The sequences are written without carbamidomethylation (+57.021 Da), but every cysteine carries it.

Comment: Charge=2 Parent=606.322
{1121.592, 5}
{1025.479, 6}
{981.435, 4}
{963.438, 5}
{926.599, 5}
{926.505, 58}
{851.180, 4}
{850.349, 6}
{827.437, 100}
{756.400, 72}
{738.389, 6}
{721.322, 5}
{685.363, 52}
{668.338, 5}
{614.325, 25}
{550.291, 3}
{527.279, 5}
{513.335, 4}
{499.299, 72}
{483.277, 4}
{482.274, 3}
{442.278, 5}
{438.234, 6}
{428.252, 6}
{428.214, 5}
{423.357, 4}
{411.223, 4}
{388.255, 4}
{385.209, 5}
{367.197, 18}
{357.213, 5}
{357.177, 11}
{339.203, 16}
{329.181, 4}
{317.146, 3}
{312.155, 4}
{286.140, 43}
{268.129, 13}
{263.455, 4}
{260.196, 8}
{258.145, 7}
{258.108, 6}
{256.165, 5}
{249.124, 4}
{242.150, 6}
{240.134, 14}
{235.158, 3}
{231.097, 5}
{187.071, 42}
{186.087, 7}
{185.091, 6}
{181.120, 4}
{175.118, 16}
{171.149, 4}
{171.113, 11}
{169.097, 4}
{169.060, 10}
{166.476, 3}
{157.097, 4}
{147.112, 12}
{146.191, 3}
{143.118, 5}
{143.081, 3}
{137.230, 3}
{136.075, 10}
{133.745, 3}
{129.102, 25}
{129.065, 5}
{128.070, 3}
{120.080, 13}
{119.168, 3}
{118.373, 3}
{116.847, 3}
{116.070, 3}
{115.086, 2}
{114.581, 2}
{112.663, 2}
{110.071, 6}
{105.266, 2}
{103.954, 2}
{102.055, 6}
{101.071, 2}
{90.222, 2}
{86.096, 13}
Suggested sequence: EGVVAAADGPGIR (prob. 99%)
Calculated monoisotopic mass: 1210.6306 Da; Order not shown by the fragments: E1-G2, P10-I12
What each peak is:
ion	m/z
y1	175.118
y4	442.278
y5	499.299
y6	614.325
y7	685.363
y8	756.400
y9	827.437
y10	926.505
b2	187.071
b3	286.140
b4	385.209
b6	527.279
y5-NH3	482.274
y7-NH3	668.338
y8-H2O	738.389
b2-H2O	169.060
b3-H2O	268.129
b4-H2O	367.197
b5-H2O	438.234
a1	102.055
a3	258.145
a4	357.213
internal AA-CO	115.086
internal GV-CO	129.102
internal AA	143.081
internal VA-CO	143.118
internal GV	157.097
internal VA	171.113
internal VAA	242.150
internal GVV	256.165
internal AAD	258.108
Imm-L/I	86.096

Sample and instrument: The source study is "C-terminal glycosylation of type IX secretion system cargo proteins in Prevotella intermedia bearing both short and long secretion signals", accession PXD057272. Source species: Prevotella intermedia ATCC 25611 = DSM 20706. Recorded for this sample: strain: ATCC 25611; medium: brain-heart infusion and tryptic soy broth with hemin, vitamin K and cysteine; time: 24 h growth. Peptides were generated by digestion with trypsin. Recorded on Orbitrap Fusion Lumos.